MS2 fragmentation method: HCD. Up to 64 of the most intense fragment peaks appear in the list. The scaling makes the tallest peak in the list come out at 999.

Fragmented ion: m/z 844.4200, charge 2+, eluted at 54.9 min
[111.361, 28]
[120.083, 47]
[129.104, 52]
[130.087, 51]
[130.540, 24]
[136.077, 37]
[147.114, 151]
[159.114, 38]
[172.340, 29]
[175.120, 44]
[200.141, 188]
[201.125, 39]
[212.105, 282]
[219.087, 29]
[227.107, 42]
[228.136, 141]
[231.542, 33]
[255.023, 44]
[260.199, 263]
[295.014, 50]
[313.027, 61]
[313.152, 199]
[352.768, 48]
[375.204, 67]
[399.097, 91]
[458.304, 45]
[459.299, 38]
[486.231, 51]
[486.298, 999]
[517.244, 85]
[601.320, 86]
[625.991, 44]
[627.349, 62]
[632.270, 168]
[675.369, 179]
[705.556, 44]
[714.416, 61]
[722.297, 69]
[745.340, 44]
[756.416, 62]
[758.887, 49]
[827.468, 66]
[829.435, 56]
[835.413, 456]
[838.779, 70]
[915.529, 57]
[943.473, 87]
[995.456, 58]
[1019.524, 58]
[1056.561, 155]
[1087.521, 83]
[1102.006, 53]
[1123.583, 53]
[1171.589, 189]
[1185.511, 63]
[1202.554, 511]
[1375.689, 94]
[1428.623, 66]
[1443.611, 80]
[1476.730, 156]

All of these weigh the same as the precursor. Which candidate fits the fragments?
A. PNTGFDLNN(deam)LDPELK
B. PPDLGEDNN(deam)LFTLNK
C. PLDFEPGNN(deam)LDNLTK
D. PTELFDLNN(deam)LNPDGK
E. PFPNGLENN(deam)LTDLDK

A, PNTGFDLNN(deam)LDPELK.

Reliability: fairly high
Ion assignments: 120.083 = imm F, 129.104 = y1-H2O, 130.087 = y1-NH3, 147.114 = y1, 200.141 = int. LN-CO, 212.105 = b2, 228.136 = int. LN, 260.199 = y2, 313.152 = b3, 486.298 = y4, 517.244 = b5, 601.320 = y5, 632.270 = b6, 714.416 = y6, 745.340 = b7, 829.435 = y7, 835.413 = precursor-H2O²⁺, 943.473 = y8, 1056.561 = y9, 1087.521 = b10, 1171.589 = y10, 1185.511 = b11-NH3, 1202.554 = b11, 1375.689 = y12, 1428.623 = b13, 1476.730 = y13